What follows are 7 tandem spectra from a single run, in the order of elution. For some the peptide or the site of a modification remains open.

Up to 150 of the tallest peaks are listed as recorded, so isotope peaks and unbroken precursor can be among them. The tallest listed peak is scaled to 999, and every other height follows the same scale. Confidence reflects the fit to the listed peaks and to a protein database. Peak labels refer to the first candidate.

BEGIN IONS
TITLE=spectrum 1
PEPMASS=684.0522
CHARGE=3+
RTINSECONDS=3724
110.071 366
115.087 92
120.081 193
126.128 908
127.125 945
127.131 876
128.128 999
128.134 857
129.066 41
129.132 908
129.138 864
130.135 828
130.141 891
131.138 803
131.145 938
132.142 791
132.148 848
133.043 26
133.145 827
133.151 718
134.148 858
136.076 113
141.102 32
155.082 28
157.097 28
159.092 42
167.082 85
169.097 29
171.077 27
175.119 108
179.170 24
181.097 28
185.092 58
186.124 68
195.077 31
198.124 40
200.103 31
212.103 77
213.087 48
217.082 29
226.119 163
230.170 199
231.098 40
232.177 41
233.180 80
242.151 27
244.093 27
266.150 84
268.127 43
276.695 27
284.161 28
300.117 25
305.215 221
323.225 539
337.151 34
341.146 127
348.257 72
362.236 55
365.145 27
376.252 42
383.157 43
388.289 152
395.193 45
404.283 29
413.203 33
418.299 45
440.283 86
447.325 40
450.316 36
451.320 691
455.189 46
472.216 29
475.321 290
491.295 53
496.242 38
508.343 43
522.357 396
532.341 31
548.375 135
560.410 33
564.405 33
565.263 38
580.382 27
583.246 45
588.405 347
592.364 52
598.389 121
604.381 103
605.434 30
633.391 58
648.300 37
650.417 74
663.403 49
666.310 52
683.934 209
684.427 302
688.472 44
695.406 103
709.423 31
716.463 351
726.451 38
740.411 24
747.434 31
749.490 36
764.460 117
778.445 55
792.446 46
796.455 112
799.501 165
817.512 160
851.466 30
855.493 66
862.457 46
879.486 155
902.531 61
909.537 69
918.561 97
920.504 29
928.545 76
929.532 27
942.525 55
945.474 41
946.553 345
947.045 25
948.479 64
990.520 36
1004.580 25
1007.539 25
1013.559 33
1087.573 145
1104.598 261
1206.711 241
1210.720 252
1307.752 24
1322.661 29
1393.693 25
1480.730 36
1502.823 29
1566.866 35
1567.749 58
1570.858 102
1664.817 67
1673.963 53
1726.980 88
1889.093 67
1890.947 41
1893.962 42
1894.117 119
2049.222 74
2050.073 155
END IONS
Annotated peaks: 451.32 = y_1 | 522.36 = y_2 | 650.42 = y_3 | 764.46 = y_4 | 879.49 = y_5 | 1007.54 = y_6 | 1104.60 = y_7 | 362.24 = b_1 | 475.32 = b_2 | 588.41 = b_3 | 716.46 = b_4 | 817.51 = b_5 | 946.55 = b_6 | 633.39 = y_3-NH3 | 747.43 = y_4-NH3 | 862.46 = y_5-NH3 | 990.52 = y_6-NH3 | 1087.57 = y_7-NH3 | 799.50 = b_5-H2O | 928.55 = b_6-H2O | 929.53 = b_6-NH3 | 447.33 = a_2 | 560.41 = a_3 | 688.47 = a_4 | 918.56 = a_6 | 341.15 = int PQN[Deamidated] | 455.19 = int PQN[Deamidated]N | 583.25 = int PQN[Deamidated]NQ | 305.22 = intact tag | 126.13 = tag reporter | 127.13 = tag reporter | 127.13 = tag reporter | 128.13 = tag reporter | 128.13 = tag reporter | 129.13 = tag reporter | 129.14 = tag reporter | 130.14 = tag reporter | 130.14 = tag reporter | 131.14 = tag reporter | 131.15 = tag reporter | 132.14 = tag reporter | 132.15 = tag reporter | 133.15 = tag reporter | 133.15 = tag reporter | 134.15 = tag reporter
Putative peptide: [TMTpro]-GLLQTEPQN[Deamidated]NQAK[TMTpro] (0.98)
Bonds covered: 12 of 12 | Stretches of unproven order: none

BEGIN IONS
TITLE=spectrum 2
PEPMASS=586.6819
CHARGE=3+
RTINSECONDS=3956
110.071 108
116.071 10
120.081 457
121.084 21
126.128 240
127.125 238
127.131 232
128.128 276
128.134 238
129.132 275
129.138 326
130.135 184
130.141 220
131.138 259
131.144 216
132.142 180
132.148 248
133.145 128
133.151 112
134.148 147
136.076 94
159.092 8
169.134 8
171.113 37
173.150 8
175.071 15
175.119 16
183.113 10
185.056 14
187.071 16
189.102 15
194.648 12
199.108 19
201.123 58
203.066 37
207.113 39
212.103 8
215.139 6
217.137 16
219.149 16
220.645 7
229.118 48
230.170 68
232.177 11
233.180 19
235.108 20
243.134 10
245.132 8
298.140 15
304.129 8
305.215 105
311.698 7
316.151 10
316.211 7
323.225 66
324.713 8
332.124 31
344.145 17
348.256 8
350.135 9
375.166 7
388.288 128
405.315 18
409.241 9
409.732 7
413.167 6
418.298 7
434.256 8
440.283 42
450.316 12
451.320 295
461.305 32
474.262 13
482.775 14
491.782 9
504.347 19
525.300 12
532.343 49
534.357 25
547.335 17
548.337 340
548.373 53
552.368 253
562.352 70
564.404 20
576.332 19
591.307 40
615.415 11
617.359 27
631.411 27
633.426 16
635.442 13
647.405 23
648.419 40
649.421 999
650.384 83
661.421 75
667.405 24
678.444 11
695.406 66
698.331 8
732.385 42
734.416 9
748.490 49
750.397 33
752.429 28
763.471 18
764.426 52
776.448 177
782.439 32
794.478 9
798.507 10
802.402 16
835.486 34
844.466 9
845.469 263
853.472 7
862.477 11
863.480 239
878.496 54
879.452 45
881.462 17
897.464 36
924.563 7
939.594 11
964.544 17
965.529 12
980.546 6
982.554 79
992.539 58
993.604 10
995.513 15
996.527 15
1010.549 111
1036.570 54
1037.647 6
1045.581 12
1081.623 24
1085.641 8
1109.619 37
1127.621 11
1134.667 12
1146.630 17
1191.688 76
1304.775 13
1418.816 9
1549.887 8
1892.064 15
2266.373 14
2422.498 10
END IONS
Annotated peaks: 451.32 = y_1 | 552.37 = y_2 | 649.42 = y_3 | 748.49 = y_4 | 548.34 = b_2 | 661.42 = b_3 | 776.45 = b_4 | 863.48 = b_5 | 1010.55 = b_6 | 1109.62 = b_7 | 534.36 = y_2-H2O | 631.41 = y_3-H2O | 316.21 = y_3-H2O++ | 845.47 = b_5-H2O | 992.54 = b_6-H2O | 405.32 = a_1 | 633.43 = a_3 | 835.49 = a_5 | 982.55 = a_6 | 1081.62 = a_7 | 171.11 = int PT-CO | 175.07 = int DS-CO | 185.06 = int DS-H2O | 199.11 = int PT | 201.12 = int DI-CO | 203.07 = int DS | 207.11 = int SF-CO | 229.12 = int DI | 235.11 = int SF | 298.14 = int IDS-H2O | 316.15 = int IDS | 332.12 = int DSF-H2O | 344.15 = int DID | 350.14 = int DSF | 120.08 = immonium F | 305.22 = intact tag | 126.13 = tag reporter | 127.13 = tag reporter | 127.13 = tag reporter | 128.13 = tag reporter | 128.13 = tag reporter | 129.13 = tag reporter | 129.14 = tag reporter | 130.14 = tag reporter | 130.14 = tag reporter | 131.14 = tag reporter | 131.14 = tag reporter | 132.14 = tag reporter | 132.15 = tag reporter | 133.15 = tag reporter | 133.15 = tag reporter | 134.15 = tag reporter | 121.08 = immonium F isotope
Putative peptide: K[TMTpro]DIDSFVPTK[TMTpro] (0.95)
Bonds covered: 8 of 9 | Stretches of unproven order: K1-D2

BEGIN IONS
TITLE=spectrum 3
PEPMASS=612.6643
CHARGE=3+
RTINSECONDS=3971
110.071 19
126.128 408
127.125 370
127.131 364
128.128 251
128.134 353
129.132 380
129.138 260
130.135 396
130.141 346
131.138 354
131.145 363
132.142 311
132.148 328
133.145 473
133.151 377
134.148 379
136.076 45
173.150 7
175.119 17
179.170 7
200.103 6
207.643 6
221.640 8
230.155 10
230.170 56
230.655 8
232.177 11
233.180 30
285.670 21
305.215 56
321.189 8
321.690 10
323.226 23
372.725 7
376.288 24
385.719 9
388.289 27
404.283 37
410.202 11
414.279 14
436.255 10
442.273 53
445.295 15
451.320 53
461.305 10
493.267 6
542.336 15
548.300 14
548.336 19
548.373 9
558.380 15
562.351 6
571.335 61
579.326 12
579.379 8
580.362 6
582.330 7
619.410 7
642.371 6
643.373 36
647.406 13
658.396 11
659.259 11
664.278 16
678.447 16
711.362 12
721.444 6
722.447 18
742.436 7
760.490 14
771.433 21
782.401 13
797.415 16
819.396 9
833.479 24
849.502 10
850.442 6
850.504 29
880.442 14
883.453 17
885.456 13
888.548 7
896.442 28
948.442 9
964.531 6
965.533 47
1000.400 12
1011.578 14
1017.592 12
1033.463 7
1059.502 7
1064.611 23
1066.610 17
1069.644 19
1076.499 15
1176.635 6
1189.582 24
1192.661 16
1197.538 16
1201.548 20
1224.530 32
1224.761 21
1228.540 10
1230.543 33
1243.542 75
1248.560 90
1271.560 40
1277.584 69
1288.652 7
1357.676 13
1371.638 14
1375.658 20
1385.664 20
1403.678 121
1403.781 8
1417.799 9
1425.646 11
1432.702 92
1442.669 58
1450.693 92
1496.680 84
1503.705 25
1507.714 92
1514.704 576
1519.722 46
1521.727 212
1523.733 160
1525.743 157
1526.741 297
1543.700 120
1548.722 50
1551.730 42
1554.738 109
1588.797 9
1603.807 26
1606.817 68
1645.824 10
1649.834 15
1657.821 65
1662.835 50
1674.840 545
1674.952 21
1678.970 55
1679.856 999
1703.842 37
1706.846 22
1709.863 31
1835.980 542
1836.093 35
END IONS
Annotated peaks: 451.32 = y_1 | 819.40 = y_4 | 410.20 = y_4++ | 948.44 = y_5 | 1076.50 = y_6 | 1189.58 = y_7 | 1288.65 = y_8 | 1432.70 = y_10 | 404.28 = b_1 | 461.31 = b_2 | 548.34 = b_3 | 647.41 = b_4 | 760.49 = b_5 | 888.55 = b_6 | 1017.59 = b_7 | 1385.66 = b_10 | 1357.68 = y_9-H2O | 376.29 = a_1 | 619.41 = a_4 | 1835.98 = parent | 305.22 = intact tag | 126.13 = tag reporter | 127.13 = tag reporter | 127.13 = tag reporter | 128.13 = tag reporter | 128.13 = tag reporter | 129.13 = tag reporter | 129.14 = tag reporter | 130.14 = tag reporter | 130.14 = tag reporter | 131.14 = tag reporter | 131.15 = tag reporter | 132.14 = tag reporter | 132.15 = tag reporter | 133.15 = tag reporter | 133.15 = tag reporter | 134.15 = tag reporter
Putative peptide: [TMTpro]-VGSVLQEGC[Carbamidomethyl]EK[TMTpro], carrying a sodium ion in place of a proton (+21.982 Da) at an undetermined site (0.40)

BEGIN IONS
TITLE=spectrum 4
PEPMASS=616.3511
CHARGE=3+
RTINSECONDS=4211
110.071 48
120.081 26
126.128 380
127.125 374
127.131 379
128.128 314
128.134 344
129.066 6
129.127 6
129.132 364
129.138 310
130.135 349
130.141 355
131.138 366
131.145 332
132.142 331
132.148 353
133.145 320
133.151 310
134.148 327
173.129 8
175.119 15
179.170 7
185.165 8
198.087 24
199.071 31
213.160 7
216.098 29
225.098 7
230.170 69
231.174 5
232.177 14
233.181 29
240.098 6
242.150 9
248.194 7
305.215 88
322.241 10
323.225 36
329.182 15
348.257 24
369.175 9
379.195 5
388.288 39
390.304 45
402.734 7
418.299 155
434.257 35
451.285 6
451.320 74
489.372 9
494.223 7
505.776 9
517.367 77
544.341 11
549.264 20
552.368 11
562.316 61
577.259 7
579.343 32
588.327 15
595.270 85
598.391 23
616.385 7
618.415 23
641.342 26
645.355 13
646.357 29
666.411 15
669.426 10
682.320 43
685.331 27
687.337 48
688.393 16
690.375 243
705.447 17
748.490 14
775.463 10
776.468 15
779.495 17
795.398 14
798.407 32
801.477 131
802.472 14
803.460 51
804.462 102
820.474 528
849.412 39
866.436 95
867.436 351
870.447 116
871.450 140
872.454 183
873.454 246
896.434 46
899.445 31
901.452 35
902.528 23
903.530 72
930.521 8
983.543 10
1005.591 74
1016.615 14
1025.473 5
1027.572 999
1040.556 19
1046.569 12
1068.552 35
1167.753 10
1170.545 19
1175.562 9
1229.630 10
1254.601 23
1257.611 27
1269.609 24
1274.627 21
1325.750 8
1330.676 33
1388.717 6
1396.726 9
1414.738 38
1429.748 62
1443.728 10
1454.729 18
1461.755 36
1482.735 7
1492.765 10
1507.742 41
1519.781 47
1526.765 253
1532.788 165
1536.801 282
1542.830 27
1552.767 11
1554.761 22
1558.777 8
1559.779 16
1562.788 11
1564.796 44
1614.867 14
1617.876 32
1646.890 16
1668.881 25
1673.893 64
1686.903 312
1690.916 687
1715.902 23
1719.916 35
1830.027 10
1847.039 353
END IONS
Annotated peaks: 451.32 = y_1 | 552.37 = y_2 | 666.41 = y_3 | 779.50 = y_4 | 930.52 = y_5 | 1027.57 = y_6 | 1229.63 = y_8 | 1330.68 = y_9 | 1429.75 = y_10 | 418.30 = b_1 | 517.37 = b_2 | 618.42 = b_3 | 705.45 = b_4 | 820.47 = b_5 | 1068.55 = b_7 | 1396.73 = b_10 | 505.78 = y_6-NH3++ | 390.30 = a_1 | 489.37 = a_2 | 1040.56 = a_7 | 1847.04 = parent | 329.18 = int INT | 577.26 = int PE[Cation:Na]INT | 305.22 = intact tag | 126.13 = tag reporter | 127.13 = tag reporter | 127.13 = tag reporter | 128.13 = tag reporter | 128.13 = tag reporter | 129.13 = tag reporter | 129.13 = tag reporter | 129.14 = tag reporter | 130.14 = tag reporter | 130.14 = tag reporter | 131.14 = tag reporter | 131.15 = tag reporter | 132.14 = tag reporter | 132.15 = tag reporter | 133.15 = tag reporter | 133.15 = tag reporter | 134.15 = tag reporter
Putative peptide: [TMTpro]-LVTSDPEINTK[TMTpro] with a sodium ion in place of a proton (+21.982 Da); the site is not settled (0.90)

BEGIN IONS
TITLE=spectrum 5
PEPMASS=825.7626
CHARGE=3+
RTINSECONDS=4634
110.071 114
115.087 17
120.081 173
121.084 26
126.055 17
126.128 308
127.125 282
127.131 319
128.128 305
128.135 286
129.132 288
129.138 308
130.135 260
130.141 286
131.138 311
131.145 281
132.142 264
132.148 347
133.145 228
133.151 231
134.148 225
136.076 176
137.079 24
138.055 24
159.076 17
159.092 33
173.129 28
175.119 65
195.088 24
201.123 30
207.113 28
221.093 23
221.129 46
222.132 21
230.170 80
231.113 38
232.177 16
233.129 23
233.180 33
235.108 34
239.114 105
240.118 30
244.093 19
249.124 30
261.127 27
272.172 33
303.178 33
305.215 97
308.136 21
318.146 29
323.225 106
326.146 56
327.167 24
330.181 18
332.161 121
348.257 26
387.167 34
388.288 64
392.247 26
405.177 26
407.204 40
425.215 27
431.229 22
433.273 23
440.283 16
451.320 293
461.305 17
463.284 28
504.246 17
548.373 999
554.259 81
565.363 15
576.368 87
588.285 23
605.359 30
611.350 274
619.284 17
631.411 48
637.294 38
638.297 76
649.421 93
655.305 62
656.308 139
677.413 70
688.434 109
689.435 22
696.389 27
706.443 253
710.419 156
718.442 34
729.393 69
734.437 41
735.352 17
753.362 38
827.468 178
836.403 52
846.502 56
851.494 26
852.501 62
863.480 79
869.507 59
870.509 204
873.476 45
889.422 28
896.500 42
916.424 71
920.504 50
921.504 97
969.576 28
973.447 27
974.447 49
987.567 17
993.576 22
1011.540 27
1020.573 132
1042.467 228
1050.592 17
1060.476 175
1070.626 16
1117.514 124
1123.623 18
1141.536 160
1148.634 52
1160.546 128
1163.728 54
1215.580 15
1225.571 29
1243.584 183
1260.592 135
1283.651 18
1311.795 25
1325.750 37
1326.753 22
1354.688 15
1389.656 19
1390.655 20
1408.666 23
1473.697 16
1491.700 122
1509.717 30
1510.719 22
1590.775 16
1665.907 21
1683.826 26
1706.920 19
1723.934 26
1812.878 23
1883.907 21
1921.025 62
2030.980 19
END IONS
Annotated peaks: 451.32 = y_1 | 548.37 = y_2 | 677.41 = y_3 | 734.44 = b_3 | 611.35 = b_8++ | 1683.83 = b_12 | 619.28 = y_8-NH3++ | 706.44 = a_3 | 305.22 = intact tag | 126.13 = tag reporter | 127.13 = tag reporter | 127.13 = tag reporter | 128.13 = tag reporter | 128.14 = tag reporter | 129.13 = tag reporter | 129.14 = tag reporter | 130.14 = tag reporter | 130.14 = tag reporter | 131.14 = tag reporter | 131.15 = tag reporter | 132.14 = tag reporter | 132.15 = tag reporter | 133.15 = tag reporter | 133.15 = tag reporter | 134.15 = tag reporter
Putative peptide: [TMTpro]-LC[Carbamidomethyl]RSILSSM[Oxidation]DAEN[Deamidated]EPK[TMTpro] (0.35); alternatively [TMTpro]-LC[Carbamidomethyl]RSILSSM[Oxidation]DAENEPK[TMTpro] picked at isotope +1 (0.10)
Either deamidation, or the instrument picked a heavier isotope.

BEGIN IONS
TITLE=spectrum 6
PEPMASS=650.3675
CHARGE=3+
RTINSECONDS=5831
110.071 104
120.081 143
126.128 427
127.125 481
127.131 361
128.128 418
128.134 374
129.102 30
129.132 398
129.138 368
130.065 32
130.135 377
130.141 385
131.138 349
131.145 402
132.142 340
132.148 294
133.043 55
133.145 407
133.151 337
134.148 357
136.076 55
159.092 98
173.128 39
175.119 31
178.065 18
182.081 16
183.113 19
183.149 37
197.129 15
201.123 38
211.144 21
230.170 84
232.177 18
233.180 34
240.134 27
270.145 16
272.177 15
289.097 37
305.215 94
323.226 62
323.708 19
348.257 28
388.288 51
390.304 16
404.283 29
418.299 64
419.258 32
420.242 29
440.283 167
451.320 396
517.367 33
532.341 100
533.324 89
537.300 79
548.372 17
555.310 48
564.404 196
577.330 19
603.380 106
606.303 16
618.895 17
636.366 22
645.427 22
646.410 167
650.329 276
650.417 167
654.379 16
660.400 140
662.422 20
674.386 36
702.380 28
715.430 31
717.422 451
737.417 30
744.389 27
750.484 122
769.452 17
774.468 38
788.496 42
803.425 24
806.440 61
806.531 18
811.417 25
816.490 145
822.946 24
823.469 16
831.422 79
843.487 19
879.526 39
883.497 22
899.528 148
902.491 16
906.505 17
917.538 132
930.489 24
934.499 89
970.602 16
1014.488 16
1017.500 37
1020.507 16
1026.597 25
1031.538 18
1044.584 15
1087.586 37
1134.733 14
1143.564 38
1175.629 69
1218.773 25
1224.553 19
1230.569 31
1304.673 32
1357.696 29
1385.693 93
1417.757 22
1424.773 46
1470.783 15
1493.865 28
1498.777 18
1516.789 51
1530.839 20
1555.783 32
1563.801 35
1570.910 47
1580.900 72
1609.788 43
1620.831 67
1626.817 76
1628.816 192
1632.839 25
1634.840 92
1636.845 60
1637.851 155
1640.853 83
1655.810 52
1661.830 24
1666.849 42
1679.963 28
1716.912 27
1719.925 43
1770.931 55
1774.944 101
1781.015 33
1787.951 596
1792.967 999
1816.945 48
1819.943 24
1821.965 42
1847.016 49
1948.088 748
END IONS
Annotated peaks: 451.32 = y_1 | 564.40 = y_2 | 715.43 = y_3 | 1044.58 = y_6 | 1175.63 = y_7 | 1304.67 = y_8 | 1417.76 = y_9 | 1530.84 = y_10 | 419.26 = b_1 | 532.34 = b_2 | 645.43 = b_3 | 774.47 = b_4 | 1385.69 = b_9 | 1498.78 = b_10 | 1357.70 = a_9 | 1470.78 = a_10 | 305.22 = intact tag | 126.13 = tag reporter | 127.13 = tag reporter | 127.13 = tag reporter | 128.13 = tag reporter | 128.13 = tag reporter | 129.13 = tag reporter | 129.14 = tag reporter | 130.14 = tag reporter | 130.14 = tag reporter | 131.14 = tag reporter | 131.15 = tag reporter | 132.14 = tag reporter | 132.15 = tag reporter | 133.15 = tag reporter | 133.15 = tag reporter | 134.15 = tag reporter
Putative peptide: [TMTpro]-NLIEMSELEIK[TMTpro] with a sodium ion in place of a proton (+21.982 Da) (unlocalised) (0.40)

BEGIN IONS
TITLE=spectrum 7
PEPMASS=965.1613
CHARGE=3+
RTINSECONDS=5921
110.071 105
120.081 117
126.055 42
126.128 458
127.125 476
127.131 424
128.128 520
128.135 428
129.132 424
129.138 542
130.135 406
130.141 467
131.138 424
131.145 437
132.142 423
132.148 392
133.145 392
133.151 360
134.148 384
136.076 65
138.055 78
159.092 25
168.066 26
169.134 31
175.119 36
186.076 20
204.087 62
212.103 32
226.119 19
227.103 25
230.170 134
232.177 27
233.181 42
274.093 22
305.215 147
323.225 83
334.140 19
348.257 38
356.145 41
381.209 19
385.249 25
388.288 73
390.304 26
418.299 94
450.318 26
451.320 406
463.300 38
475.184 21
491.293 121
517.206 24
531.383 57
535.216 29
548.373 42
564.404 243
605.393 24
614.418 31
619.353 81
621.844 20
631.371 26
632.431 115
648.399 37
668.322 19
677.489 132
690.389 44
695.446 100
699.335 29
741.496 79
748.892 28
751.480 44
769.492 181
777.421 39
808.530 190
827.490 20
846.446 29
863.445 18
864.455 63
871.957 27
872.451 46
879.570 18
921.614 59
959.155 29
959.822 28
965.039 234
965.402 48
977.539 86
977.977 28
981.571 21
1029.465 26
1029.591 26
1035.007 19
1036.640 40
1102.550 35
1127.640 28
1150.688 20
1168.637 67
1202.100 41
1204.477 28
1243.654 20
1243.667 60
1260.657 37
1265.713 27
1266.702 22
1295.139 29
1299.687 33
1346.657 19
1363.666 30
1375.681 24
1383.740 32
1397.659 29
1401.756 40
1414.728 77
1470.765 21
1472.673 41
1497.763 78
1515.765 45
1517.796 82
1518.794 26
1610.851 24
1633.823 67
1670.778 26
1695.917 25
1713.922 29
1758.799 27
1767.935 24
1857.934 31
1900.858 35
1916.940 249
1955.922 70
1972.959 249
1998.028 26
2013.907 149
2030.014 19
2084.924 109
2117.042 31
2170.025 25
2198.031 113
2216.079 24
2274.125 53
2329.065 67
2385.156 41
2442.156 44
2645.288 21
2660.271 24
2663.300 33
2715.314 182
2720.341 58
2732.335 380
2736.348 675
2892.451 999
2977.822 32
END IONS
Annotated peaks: 451.32 = y_1 | 564.40 = y_2 | 695.45 = y_3 | 808.53 = y_4 | 879.57 = y_5 | 1383.74 = y_9 | 1633.82 = y_11 | 1916.94 = y_14 | 2030.01 = y_15 | 2117.04 = y_16 | 1102.55 = y_17++ | 1202.10 = y_19++ | 491.29 = b_1 | 619.35 = b_2 | 690.39 = b_3 | 777.42 = b_4 | 864.46 = b_5 | 977.54 = b_6 | 1260.66 = b_9 | 1397.66 = b_10 | 1670.78 = b_12 | 1900.86 = b_14 | 2385.16 = y_19-H2O | 846.45 = b_5-H2O | 463.30 = a_1 | 959.16 = parent-H2O+++ | 159.09 = immonium W | 305.22 = intact tag | 126.13 = tag reporter | 127.13 = tag reporter | 127.13 = tag reporter | 128.13 = tag reporter | 128.14 = tag reporter | 129.13 = tag reporter | 129.14 = tag reporter | 130.14 = tag reporter | 130.14 = tag reporter | 131.14 = tag reporter | 131.15 = tag reporter | 132.14 = tag reporter | 132.15 = tag reporter | 133.15 = tag reporter | 133.15 = tag reporter | 134.15 = tag reporter
Putative peptide: [TMTpro]-WQASSLPADDLC[Carbamidomethyl]TENAIMLK[TMTpro] and a sodium ion in place of a proton (+21.982 Da), position not fixed by the fragments (0.90)

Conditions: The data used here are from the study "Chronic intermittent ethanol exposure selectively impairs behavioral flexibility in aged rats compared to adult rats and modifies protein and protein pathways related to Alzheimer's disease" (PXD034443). The sample was obtained from Rattus norvegicus. The sample: material: hippocampus; time: young adult (8 weeks old at start); tmt mix: ethanol gavage and water gavage rats; fraction: 2. Proteins were proteolysed with trypsin. Spectrometer: Q Exactive HF.